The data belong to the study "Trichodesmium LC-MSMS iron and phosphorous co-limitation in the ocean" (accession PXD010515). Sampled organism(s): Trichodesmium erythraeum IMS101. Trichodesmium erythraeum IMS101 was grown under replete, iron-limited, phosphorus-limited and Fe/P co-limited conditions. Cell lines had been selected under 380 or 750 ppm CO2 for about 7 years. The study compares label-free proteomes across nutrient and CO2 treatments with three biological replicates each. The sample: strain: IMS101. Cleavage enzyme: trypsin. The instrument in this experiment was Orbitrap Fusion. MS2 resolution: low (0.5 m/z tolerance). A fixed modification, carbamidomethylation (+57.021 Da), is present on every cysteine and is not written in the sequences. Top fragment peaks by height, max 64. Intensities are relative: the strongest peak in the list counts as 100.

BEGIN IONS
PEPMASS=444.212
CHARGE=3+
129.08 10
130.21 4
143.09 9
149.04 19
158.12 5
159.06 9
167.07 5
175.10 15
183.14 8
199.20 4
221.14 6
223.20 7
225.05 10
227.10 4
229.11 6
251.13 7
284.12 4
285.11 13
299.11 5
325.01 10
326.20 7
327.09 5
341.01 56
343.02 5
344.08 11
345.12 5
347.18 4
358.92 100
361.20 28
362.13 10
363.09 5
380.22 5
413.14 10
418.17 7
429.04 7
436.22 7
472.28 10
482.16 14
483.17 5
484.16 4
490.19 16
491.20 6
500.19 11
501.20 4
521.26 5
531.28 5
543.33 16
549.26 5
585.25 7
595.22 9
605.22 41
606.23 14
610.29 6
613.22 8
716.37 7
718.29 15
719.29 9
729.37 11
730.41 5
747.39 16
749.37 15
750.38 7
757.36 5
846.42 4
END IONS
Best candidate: HM(ox)GASILDEWR
Assignment confidence: confident, 99%
Elemental formula: C57H87N17O18S; Share of listed intensity explained: 37%; Backbone bonds with an ion: 8 of 10; Protein: GCN5-related N-acetyltransferase (Tery_4425, Q10WG1); Protein positions: 145-155; Taxon: Trichodesmium erythraeum; Observed mass: 1329.614 Da
Peaks accounted for:
y4: 605.22
y2: 361.20
y3: 490.19
y5: 718.29
y1: 175.10
b5-18: 482.16
y4 13C: 606.23
b2: 285.11
y2-17: 344.08
b5: 500.19
y2 13C: 362.13
b4: 413.14
b6-18: 595.22
y5 13C: 719.29
b2(2+): 143.09
Imm-W: 159.06
b6: 613.22
y3 13C: 491.20
b5-18 13C: 483.17
y1-17: 158.12
b5 13C: 501.20